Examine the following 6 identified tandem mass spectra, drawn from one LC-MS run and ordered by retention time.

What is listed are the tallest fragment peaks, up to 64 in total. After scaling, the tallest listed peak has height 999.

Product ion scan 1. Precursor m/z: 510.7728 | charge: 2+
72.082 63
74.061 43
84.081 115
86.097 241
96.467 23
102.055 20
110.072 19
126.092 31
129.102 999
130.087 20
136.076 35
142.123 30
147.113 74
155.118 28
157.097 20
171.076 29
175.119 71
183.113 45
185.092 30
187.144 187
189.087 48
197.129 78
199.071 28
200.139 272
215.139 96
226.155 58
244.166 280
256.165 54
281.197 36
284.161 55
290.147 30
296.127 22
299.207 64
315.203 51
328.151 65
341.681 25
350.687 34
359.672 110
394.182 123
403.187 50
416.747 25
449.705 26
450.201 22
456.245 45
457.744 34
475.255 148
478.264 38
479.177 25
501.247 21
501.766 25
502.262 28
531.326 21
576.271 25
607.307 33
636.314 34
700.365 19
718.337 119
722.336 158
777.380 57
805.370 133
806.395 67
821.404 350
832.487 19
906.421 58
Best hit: AKVDEYAPK
Certainty: 99%
Not ruled out: none
Fragment ions:
147.113 y1
244.166 y2
315.203 y3
478.264 y4
607.307 y5
722.336 y6
821.404 y7
475.255 y8(2+)
200.139 b2
299.207 b3
777.380 b7
129.102 y1-H2O
130.087 y1-NH3
226.155 y2-H2O
183.113 b2-NH3
281.197 b3-H2O
501.766 precursor-H2O(2+)
502.262 precursor-NH3(2+)
479.177 int(DEYA)
72.082 immonium V
84.081 immonium K-NH3
102.055 immonium E
136.076 immonium Y

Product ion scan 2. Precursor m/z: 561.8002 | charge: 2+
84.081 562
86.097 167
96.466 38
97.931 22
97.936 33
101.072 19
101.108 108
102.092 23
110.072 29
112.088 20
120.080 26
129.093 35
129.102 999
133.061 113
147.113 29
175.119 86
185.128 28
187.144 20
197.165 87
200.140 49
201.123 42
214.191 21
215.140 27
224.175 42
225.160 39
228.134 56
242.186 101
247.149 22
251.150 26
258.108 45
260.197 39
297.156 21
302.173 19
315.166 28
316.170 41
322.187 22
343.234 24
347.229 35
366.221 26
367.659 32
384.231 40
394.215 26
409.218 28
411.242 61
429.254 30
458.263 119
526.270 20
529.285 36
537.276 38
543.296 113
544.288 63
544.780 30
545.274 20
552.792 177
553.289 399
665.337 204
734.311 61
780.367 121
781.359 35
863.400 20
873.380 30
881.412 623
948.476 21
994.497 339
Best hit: KLTDQQSFR
Certainty: 99%
Not ruled out: none
Fragment ions:
175.119 y1
322.187 y2
409.218 y3
537.276 y4
665.337 y5
780.367 y6
881.412 y7
994.497 y8
242.186 b2
343.234 b3
458.263 b4
948.476 b8
863.400 y7-H2O
224.175 b2-H2O
225.160 b2-NH3
101.108 a1
214.191 a2
552.792 precursor-H2O(2+)
553.289 precursor-NH3(2+)
187.144 int(LT-CO)
215.140 int(LT)
84.081 immonium K-NH3
86.097 immonium L/I
101.072 immonium Q
112.088 immonium R-NH3
120.080 immonium F

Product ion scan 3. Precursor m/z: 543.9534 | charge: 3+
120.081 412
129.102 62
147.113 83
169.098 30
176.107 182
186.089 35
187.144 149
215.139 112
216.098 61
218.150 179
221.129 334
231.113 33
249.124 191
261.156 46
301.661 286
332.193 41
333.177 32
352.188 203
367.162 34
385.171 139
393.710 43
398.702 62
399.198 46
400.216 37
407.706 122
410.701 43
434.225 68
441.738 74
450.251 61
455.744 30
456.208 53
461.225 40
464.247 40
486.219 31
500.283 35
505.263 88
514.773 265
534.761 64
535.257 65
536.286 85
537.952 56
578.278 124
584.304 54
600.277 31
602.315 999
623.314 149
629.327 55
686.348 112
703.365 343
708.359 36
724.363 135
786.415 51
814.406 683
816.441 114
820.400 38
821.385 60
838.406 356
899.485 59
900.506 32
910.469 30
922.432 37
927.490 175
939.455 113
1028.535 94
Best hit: TIREEGQITPATDAK
Certainty: 99%
Not ruled out: none
Fragment ions:
147.113 y1
218.150 y2
333.177 y3
434.225 y4
505.263 y5
602.315 y6
301.661 y6(2+)
703.365 y7
352.188 y7(2+)
816.441 y8
708.359 y13(2+)
215.139 b2
500.283 b4
629.327 b5
686.348 b6
814.406 b7
407.706 b7(2+)
927.490 b8
464.247 b8(2+)
1028.535 b9
514.773 b9(2+)
129.102 y1-H2O
584.304 y6-H2O
400.216 y8-NH3(2+)
398.702 b7-H2O(2+)
399.198 b7-NH3(2+)
910.469 b8-NH3
187.144 a2
786.415 a7
537.952 precursor-H2O(3+)
169.098 int(PA)
186.089 int(GQ)
385.171 int(PATD)
456.208 int(PATDA)

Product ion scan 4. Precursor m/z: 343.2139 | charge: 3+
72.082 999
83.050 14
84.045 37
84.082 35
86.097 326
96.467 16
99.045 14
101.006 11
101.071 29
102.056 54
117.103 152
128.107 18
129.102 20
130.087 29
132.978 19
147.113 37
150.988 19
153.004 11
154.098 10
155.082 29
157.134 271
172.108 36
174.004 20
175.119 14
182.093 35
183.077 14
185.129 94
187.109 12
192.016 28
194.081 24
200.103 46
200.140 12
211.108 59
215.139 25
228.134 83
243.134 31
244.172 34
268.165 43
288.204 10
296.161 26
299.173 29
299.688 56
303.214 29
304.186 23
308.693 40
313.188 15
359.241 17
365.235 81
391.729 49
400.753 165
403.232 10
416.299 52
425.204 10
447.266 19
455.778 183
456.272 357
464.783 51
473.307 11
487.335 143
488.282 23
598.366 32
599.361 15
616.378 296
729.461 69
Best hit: VQAIEALRK
Certainty: 99%
Not ruled out: none
Fragment ions:
147.113 y1
303.214 y2
416.299 y3
487.335 y4
244.172 y4(2+)
616.378 y5
308.693 y5(2+)
729.461 y6
365.235 y6(2+)
400.753 y7(2+)
464.783 y8(2+)
228.134 b2
299.173 b3
129.102 y1-H2O
130.087 y1-NH3
598.366 y5-H2O
299.688 y5-H2O(2+)
455.778 y8-H2O(2+)
456.272 y8-NH3(2+)
211.108 b2-NH3
200.140 a2
157.134 int(AI-CO)
172.108 int(QA-CO)
185.129 int(AI)
200.103 int(QA)
215.139 int(IE-CO)
243.134 int(IE)
313.188 int(QAI)
72.082 immonium V
84.045 immonium E-H2O
84.082 immonium K-NH3
86.097 immonium L/I
101.071 immonium Q
102.056 immonium E

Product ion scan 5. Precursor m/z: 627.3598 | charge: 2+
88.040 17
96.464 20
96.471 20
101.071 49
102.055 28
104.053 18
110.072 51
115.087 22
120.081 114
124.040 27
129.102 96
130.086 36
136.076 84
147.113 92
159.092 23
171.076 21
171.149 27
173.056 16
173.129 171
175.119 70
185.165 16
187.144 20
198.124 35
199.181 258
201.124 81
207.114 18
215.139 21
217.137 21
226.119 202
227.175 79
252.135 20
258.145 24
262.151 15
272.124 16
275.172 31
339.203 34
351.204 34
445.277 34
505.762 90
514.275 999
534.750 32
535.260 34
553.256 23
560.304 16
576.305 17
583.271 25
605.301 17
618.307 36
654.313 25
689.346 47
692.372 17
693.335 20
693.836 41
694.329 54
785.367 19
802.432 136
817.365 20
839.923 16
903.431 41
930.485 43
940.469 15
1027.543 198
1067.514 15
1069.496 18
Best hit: LIPQLEDAVQK
Certainty: 99%
Not ruled out: none
Fragment ions:
147.113 y1
275.172 y2
445.277 y4
560.304 y5
689.346 y6
802.432 y7
930.485 y8
1027.543 y9
514.275 y9(2+)
227.175 b2
129.102 y1-H2O
130.086 y1-NH3
258.145 y2-NH3
505.762 y9-NH3(2+)
199.181 a2
198.124 int(PQ-CO)
226.119 int(PQ)
339.203 int(IPQ)
583.271 int(PQLED)
654.313 int(PQLEDA)
88.040 immonium D
101.071 immonium Q
102.055 immonium E

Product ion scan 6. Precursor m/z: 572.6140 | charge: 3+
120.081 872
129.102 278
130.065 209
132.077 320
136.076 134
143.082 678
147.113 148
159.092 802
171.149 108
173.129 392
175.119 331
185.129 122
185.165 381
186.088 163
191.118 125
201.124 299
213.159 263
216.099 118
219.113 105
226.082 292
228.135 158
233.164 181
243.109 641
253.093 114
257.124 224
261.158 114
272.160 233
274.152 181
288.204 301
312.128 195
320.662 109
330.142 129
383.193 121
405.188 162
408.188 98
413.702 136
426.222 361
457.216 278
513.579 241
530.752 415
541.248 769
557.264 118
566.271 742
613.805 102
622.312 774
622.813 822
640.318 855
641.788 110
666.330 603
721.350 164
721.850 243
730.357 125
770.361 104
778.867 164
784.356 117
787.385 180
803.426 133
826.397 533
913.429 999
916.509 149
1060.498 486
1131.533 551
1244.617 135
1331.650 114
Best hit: AANQSIAFSWVDNHR
Certainty: 99%
Not ruled out: none
Fragment ions:
175.119 y1
426.222 y3
541.248 y4
640.318 y5
320.662 y5(2+)
826.397 y6
413.702 y6(2+)
913.429 y7
457.216 y7(2+)
1060.498 y8
530.752 y8(2+)
1131.533 y9
566.271 y9(2+)
1244.617 y10
622.813 y10(2+)
1331.650 y11
666.330 y11(2+)
730.357 y12(2+)
787.385 y13(2+)
143.082 b2
257.124 b3
622.312 y5-H2O
405.188 y6-NH3(2+)
557.264 y9-H2O(2+)
613.805 y10-H2O(2+)
721.350 y12-H2O(2+)
721.850 y12-NH3(2+)
778.867 y13-NH3(2+)
173.129 int(SI-CO)
185.129 int(IA)
186.088 int(AN)
191.118 int(AF-CO)
201.124 int(SI)
216.099 int(QS)
219.113 int(AF)
243.109 int(NQ)
272.160 int(SIA)
330.142 int(NQS)
120.081 immonium F
159.092 immonium W

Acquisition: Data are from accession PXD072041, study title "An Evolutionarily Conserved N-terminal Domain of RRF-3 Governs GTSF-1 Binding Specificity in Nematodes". Organisms in this study: Caenorhabditis briggsae and Pristionchus pacificus. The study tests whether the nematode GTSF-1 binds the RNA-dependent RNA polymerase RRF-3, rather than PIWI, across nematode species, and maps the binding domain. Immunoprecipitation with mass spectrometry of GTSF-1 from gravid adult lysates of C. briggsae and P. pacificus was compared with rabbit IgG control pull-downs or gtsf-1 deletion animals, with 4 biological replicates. Experimental condition: material: whole animals (gravid adults); genotype: wild type; treatment: IgG control (rabbit IgG); time: adult; extract: immunoprecipitation. Digestion was done with trypsin. How were the spectra acquired? On Q Exactive Plus, using HCD.